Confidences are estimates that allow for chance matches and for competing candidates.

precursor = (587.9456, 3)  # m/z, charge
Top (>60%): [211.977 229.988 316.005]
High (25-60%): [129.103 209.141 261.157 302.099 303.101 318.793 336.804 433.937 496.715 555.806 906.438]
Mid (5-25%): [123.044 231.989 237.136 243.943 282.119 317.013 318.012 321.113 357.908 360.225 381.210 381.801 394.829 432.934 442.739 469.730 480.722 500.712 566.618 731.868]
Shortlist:
- HVM[+15.9949]ESGAKGC[+57.0215]EVTVGGK - probable, 90%
Modifications: oxidation on M3 and carbamidomethylation on C10
Molecular formula: C71H120N22O26S2
Calculated monoisotopic mass: 1760.8186 Da
Precursor error: -2.0 ppm
Measured neutral mass: 1760.815 Da
Residues the ladder does not order: H1-V2, M3-K8, G9-T13, G15-K17
Assigned peaks: [(261.157, "y(3) +GGK"), (360.225, "y(4) +V"), (906.438, "y(9)"), (237.136, "b(2) +HV"), (129.103, "y(1)-H2O"), (209.141, "a(2)"), (566.618, "precursor-CH4SO 3+")]

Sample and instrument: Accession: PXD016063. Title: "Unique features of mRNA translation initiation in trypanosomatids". Species listed for the study: Leishmania tarentolae and Trypanosoma cruzi strain CL Brener. Proteins precipitated with ammonium acetate in methanol, trypsin digested, analysed by nanoLC-MS/MS on a Q Exactive Plus with EASY-nLC 1000. Digest: trypsin.